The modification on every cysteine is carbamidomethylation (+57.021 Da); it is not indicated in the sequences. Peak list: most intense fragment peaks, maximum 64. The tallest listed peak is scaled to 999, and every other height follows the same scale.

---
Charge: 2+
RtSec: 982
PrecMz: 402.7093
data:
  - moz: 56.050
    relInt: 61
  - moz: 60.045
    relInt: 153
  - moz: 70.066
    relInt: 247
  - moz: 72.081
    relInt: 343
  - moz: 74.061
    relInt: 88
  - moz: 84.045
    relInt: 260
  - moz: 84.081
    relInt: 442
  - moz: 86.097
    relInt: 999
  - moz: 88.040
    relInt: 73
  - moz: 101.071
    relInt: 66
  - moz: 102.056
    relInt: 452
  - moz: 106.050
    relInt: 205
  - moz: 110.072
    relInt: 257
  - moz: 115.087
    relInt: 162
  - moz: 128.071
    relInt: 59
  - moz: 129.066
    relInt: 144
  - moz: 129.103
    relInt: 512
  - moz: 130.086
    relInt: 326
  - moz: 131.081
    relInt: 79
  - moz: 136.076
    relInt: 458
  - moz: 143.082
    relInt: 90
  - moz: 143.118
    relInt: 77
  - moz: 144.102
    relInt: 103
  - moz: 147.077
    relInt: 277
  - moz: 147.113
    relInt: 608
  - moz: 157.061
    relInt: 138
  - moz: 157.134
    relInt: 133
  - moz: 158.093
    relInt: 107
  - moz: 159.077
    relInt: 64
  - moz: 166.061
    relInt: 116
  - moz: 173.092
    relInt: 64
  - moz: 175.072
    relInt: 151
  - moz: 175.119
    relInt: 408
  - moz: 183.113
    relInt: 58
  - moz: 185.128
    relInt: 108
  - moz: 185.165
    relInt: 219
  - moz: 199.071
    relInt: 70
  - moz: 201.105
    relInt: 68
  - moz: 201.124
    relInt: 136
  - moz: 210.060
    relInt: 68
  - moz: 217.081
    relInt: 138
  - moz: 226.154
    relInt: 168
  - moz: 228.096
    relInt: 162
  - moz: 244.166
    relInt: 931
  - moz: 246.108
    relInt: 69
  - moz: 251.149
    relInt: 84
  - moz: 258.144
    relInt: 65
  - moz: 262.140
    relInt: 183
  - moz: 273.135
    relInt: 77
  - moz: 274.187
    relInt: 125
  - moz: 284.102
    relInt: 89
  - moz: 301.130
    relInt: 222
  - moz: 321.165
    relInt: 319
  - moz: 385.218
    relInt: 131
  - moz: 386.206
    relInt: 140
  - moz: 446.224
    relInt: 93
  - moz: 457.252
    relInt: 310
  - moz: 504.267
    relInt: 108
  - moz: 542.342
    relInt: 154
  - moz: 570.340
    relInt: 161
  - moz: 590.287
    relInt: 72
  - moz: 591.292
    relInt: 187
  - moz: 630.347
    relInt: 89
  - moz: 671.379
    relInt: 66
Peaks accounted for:
- y_1 +K, 147.113
- y_2 +P, 244.166
- y_6, 630.347
- b_2 +SS, 175.072
- b_3 +A, 246.108
- b_5 +IS, 446.224
- y_1-H2O, 129.103
- y_1-NH3, 130.086
- y_2-H2O, 226.154
- b_2-H2O, 157.061
- b_3-H2O, 228.096
- a_1, 60.045
- a_2, 147.077
- imm(P), 70.066
- imm(K-NH3), 84.081
- imm(L/I), 86.097
- imm(D), 88.040
Peptide call: SSAISDPK
Estimated probability: 99%
Modifications: none
Molecular formula: C33H57N9O14
Mass error: +1.9 ppm
Backbone bonds with an ion: 5 of 7
Source protein: PH domain-containing protein (C26B9.1, Q18202)
Precursor neutral mass: 803.404 Da
Order not shown by the fragments: I4-S5

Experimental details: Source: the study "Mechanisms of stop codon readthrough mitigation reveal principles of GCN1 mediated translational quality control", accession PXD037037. Organisms in this study: Caenorhabditis elegans and Homo sapiens. Digestion protease: trypsin. The mass spectrometer used was Q Exactive HF, with HCD as the fragmentation method.